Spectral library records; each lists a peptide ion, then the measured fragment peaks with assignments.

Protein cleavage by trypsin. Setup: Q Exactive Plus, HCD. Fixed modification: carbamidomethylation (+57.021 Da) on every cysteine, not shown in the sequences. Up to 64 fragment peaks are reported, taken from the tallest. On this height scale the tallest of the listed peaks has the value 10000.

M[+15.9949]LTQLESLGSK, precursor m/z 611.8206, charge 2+
86.097   10000 = imm. L/I
97.666   478
101.071   1187 = imm. Q
102.055   1226 = imm. E
110.071   2028
112.087   603
115.087   547
120.081   2969
129.102   5674 = y(1)-H2O
130.086   2295 = y(1)-NH3
136.075   5181
141.102   821
143.117   1028 = int(LG-CO)
147.112   3572 = y(1)
155.117   594
158.092   562
159.076   767
169.097   487
169.133   2238
171.112   771 = int(LG)
173.091   659
173.128   1187 = int(SL-CO)
175.119   1377
183.112   1030 = int(SL-H2O)
185.164   598
187.107   542
187.143   503 = int(LT-CO)
197.128   1505 = b(2)-CH4SO
199.180   497
200.139   2949
201.122   1350 = int(SL)
215.137   767 = int(LT)
228.133   701
230.112   688 = int(TQ)
233.131   5884 = a(2)
258.143   847 = int(SLG)
261.126   2715 = b(2)
262.140   546
270.144   614
283.143   609
291.165   1164 = y(3)
298.138   801
362.174   535 = b(3)
404.250   598 = y(4)
434.210   508
436.228   3379
452.219   606
491.282   1180 = y(5)
551.252   742
589.816   2429
602.315   861 = y(6)-H2O
602.810   1254 = parent-H2O++
620.322   1763 = y(6)
671.389   493
721.361   1075
733.407   1953 = y(7)
786.408   1873
820.438   833
843.440   702
844.440   1187 = y(8)-NH3
861.468   1274 = y(8)
949.484   533
962.512   2939 = y(9)
1085.587   497
How sure: secure, 99%